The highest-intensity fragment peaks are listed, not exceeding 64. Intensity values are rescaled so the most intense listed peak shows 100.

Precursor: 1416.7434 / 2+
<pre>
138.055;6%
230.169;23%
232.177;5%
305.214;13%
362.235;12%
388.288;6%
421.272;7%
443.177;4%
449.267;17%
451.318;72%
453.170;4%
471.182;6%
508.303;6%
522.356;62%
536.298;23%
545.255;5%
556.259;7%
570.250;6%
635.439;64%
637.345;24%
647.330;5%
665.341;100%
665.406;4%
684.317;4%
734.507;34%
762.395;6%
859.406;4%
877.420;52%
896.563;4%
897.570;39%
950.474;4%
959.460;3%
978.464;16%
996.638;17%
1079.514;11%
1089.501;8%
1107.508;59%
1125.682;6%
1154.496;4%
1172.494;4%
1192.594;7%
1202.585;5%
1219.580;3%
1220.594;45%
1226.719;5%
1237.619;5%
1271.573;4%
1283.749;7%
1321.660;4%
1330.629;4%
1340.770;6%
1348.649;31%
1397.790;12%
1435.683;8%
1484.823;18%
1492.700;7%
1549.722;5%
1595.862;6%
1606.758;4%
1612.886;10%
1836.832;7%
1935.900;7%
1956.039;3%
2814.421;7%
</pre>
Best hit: (tmtpro)-GSSEPDTEIQSGGGTEVYVLAK(tmtpro)
Estimated probability: 0.99
Calculated mass: 2831.4686 Da
Mass error: +1.3 ppm
Cleavages seen: 21 of 21
Order taken from the database: none
Explained peaks: {"b4": 665.341, "y1": 451.318, "y3": 635.439, "y2": 522.356, "b8": 1107.508, "b6": 877.420, "b9": 1220.594, "y5": 897.570, "y4": 734.507, "b10": 1348.649, "a4": 637.345, "b3": 536.298, "y12": 1484.823, "y6": 996.638, "b2": 449.267, "b7": 978.464, "cleaved tag": 305.214, "b1": 362.235, "y11": 1397.790, "a8": 1079.514, "y13": 1612.886, "b11": 1435.683, "b8-H2O": 1089.501, "b17": 1935.900, "b12": 1492.700, "b16": 1836.832, "a9": 1192.594, "y9": 1283.749, "a2": 421.272, "int. PDTEI": 556.259, "y13-NH3": 1595.862, "b5": 762.395, "a3": 508.303, "y10": 1340.770, "y7": 1125.682, "b13": 1549.722, "b4-H2O": 647.330, "b9-H2O": 1202.585, "y8": 1226.719, "b10-H2O": 1330.629, "int. EPDT": 443.177, "int. PDTEIQ": 684.317, "b6-H2O": 859.406, "b14": 1606.758, "a7": 950.474, "y16": 1956.039}

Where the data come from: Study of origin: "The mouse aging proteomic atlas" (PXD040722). Origin (species): Mus musculus. Sample conditions: strain: C57BL/6J; genotype: wild type; mixed in run: ages 6, 15, 24 and 30 months. Enzyme used for proteolysis: trypsin. Data acquired on Orbitrap Fusion Lumos.